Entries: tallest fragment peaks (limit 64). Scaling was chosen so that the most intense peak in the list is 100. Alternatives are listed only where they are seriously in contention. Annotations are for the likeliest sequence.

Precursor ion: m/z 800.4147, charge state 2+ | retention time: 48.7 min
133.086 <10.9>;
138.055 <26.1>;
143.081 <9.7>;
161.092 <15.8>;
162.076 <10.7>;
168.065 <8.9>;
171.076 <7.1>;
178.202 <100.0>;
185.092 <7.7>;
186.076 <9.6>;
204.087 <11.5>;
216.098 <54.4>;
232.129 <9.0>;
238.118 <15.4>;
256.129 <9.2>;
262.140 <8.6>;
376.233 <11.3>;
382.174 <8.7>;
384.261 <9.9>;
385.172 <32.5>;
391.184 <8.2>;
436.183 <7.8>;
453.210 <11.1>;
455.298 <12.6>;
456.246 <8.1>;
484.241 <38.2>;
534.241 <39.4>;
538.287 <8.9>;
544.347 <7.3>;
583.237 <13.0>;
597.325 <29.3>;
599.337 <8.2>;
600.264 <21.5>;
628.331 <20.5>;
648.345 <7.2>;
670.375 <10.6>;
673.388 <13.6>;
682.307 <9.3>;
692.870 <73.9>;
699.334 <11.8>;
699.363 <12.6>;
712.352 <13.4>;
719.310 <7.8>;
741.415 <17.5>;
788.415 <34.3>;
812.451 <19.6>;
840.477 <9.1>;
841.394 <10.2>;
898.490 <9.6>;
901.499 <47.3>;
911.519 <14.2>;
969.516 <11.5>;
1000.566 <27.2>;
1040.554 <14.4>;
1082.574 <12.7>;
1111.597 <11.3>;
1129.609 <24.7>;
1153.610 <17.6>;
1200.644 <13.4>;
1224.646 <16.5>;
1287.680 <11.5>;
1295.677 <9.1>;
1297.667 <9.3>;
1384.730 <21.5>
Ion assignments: 161.092 (y2 +AA); 232.129 (y3 +A); 544.347 (y6 +KIA); 673.388 (y7 +E); 788.415 (y8 +D); 901.499 (y9 +I); 1000.566 (y10 +V); 1129.609 (y11 +E); 1200.644 (y12 +A); 1287.680 (y13 +S); 1384.730 (y14 +P); 692.870 (y14++); 216.098 (b2 +TN); 600.264 (b6); 699.334 (b7 +V); 1297.667 (b12); 143.081 (y2-H2O); 1111.597 (y11-H2O); 382.174 (b4-H2O); 453.210 (b5-H2O); 583.237 (b6-NH3); 682.307 (b7-NH3); 238.118 (internal PSA-H2O); 256.129 (internal PSA); 384.261 (internal KIAA); 385.172 (internal PSAE); 484.241 (internal PSAEV); 597.325 (internal PSAEVI)
Possible sequences:
1. TNPSAEVIDEKIAAAA | 99%
Modifications: none | Molecular formula: C68H114N18O26 | Matched intensity: 52% | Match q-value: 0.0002 | Neutral mass: 1598.815 Da | Residues the ladder does not order: T1-N2, K11-I12

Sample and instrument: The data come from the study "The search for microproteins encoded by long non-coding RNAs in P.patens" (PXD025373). Derived from Physcomitrium patens. Recorded for this sample: material: gametophore; extract: endogenous peptides. There was no protease digestion in this experiment. The mass spectrometer used was Q Exactive HF, with HCD as the fragmentation method.